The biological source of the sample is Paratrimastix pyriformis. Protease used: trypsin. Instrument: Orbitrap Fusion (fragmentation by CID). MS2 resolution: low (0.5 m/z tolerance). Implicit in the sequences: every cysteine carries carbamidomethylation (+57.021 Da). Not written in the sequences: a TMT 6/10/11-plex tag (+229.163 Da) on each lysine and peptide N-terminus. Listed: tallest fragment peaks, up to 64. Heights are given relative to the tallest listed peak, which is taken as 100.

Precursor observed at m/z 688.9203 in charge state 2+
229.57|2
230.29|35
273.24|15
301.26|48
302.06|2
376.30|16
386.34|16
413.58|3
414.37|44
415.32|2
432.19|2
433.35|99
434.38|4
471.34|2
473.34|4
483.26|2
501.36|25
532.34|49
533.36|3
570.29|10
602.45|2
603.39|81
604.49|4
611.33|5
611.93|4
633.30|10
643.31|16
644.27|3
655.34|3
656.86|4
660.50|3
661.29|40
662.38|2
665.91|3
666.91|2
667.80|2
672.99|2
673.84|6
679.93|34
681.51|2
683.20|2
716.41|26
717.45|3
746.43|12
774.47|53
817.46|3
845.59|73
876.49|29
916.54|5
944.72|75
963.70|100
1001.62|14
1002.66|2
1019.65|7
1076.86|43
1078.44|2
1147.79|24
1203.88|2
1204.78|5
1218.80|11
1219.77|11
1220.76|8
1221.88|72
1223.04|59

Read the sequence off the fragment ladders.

The precursor at m/z 688.9203, charge 2+, has a neutral mass of 1375.826 Da.

y ions: C-terminus first, starting mass water plus a proton (19.018):
y1 376.30: +357.28 = K(+229.16)
y2 433.35: +57.05 = G
y3 532.34: +98.99 = V
y4 603.39: +71.05 = A
y5 716.41: +113.02 = L/I
y6 876.49: +160.08 = C(+57.02)
y7 963.70: +87.21 = S
y8 1076.86: +113.16 = L/I
MH+ exceeds the last y ion by 299.97, corresponding to A with the terminal +229.16

b ions: N-terminus first, starting mass one proton (1.007):
b1 301.26: +300.25 = A with the terminal +229.16
b2 414.37: +113.11 = L/I
b3 501.36: +86.99 = S
b4 661.29: +159.93 = C(+57.02)
b5 774.47: +113.18 = L/I
b6 845.59: +71.12 = A
b7 944.72: +99.13 = V
b8 1001.62: +56.90 = G
Beyond the last b ion, up to the whole peptide (MH+, less water): 357.20 = K(+229.16)

The sequence assigned to this spectrum is AISCIAVGK, and its computed mass is 1375.826 Da. Telling L from I takes more than these masses.

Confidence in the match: 99%
What each peak is: 273.24 a(1), 301.26 b(1), 376.30 y(1), 386.34 a(2), 414.37 b(2), 433.35 y(2), 434.38 y(2) iso1, 473.34 a(3), 483.26 b(3)-H2O, 501.36 b(3), 532.34 y(3), 533.36 y(3) iso1, 603.39 y(4), 604.49 y(4) iso1, 643.31 b(4)-H2O, 644.27 b(4)-H2O iso1, 661.29 b(4), 662.38 b(4) iso1, 679.93 precursor-H2O++, 716.41 y(5), 717.45 y(5) iso1, 746.43 a(5), 774.47 b(5), 817.46 a(6), 845.59 b(6), 876.49 y(6), 916.54 a(7), 944.72 b(7), 963.70 y(7), 1001.62 b(8), 1002.66 b(8) iso1, 1076.86 y(8)